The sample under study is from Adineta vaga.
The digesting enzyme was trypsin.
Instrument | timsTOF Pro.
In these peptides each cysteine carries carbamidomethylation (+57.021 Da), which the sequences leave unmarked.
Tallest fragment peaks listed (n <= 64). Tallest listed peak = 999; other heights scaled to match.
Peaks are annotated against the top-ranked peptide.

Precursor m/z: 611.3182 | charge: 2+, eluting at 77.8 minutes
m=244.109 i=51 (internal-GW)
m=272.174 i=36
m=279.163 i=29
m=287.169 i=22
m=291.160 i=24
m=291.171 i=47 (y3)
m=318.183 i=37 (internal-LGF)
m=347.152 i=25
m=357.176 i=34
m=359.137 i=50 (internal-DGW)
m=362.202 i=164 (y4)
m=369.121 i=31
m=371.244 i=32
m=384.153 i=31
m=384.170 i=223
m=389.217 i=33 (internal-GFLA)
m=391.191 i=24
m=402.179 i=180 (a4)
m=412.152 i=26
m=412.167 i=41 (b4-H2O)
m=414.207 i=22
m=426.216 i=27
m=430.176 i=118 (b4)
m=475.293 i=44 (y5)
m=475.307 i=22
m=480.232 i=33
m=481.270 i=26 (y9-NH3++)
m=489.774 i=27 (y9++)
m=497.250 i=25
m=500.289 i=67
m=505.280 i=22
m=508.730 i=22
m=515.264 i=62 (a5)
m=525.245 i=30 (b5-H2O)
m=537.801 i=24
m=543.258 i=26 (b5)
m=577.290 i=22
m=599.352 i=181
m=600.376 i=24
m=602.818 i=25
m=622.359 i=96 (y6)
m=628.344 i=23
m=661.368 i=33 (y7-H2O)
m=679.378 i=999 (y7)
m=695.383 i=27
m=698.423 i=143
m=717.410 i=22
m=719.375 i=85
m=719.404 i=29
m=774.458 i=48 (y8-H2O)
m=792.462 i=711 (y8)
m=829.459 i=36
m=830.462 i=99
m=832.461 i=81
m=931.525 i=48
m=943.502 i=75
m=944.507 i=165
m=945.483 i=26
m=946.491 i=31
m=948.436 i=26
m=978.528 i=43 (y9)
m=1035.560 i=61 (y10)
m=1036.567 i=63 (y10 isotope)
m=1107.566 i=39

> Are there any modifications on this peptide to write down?
Modifications to report: none.

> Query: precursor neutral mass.
Taking the proton mass 1.00728 off the m/z and then multiplying by 2 gives 1220.622 Da.

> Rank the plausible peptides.
ADGWLGFLAGSK [0.99]

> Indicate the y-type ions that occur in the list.
y3, y4, y5, y6, y7, y8, y9 and y10.

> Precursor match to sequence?
The theoretical m/z is 611.3168, which gives an error of +2.4 ppm.